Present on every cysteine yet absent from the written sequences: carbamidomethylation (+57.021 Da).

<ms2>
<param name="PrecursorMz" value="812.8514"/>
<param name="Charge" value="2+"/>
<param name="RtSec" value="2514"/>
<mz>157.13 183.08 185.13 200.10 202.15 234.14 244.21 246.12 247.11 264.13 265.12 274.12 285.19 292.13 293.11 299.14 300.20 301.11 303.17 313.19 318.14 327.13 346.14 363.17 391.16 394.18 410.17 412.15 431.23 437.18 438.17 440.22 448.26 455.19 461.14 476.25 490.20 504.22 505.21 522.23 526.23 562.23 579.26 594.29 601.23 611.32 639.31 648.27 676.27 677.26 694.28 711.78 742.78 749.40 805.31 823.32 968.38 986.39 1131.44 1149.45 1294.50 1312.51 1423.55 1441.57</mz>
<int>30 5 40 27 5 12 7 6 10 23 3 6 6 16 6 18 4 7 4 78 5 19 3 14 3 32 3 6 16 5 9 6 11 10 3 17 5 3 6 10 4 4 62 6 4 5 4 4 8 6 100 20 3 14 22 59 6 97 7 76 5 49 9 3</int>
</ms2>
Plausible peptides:
1. LAQYYYEN[Deamidated]GQCSK | confident, 99%
Modifications: deamidation on N8
Molecular formula: C71H101N17O25S
Bond coverage: 10 of 12
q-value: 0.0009
Protein match: Proteasome regulatory subunit, putative (EHI_182600, C4LV41)
Organism: Entamoeba histolytica
Stretches of unproven order: L1-A2, S12-K13
Fragment matches: 234.14 (y2); 394.18 (y3); 522.23 (y4); 579.26 (y5); 694.28 (y6); 823.32 (y7); 986.39 (y8); 1149.45 (y9); 1312.51 (y10); 185.13 (b2); 313.19 (b3); 476.25 (b4); 639.31 (b5); 504.22 (y4-H2O); 505.21 (y4-NH3); 562.23 (y5-NH3); 676.27 (y6-H2O); 677.26 (y6-NH3); 805.31 (y7-H2O); 968.38 (y8-H2O); 1131.44 (y9-H2O); 1294.50 (y10-H2O); 1423.55 (y11-NH3); 711.78 (y11-H2O^2); 157.13 (a2); 285.19 (a3); 448.26 (a4); 611.32 (a5); 200.10 (AQ internal); 264.13 (QY-CO internal); 265.12 (YE-CO internal); 292.13 (QY internal); 293.11 (YE internal); 299.14 (YY-CO internal); 301.11 (N[Deamidated]GQ internal); 327.13 (YY internal); 363.17 (AQY internal); 455.19 (QYY internal); 461.14 (N[Deamidated]GQC internal); 490.20 (YYY internal); 526.23 (AQYY internal)

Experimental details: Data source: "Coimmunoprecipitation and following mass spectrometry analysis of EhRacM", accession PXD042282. Species sampled: Entamoeba histolytica HM-1:IMSS. Recorded for this sample: strain: HM-1:IMSS; material: trophozoites; genotype: empty vector (pEhEx-HA mock); treatment: DSP crosslinking; medium: BIS medium; extract: anti-HA co-immunoprecipitation eluate. Enzymatic digestion was performed using trypsin. The measurements were made on Orbitrap Fusion Lumos.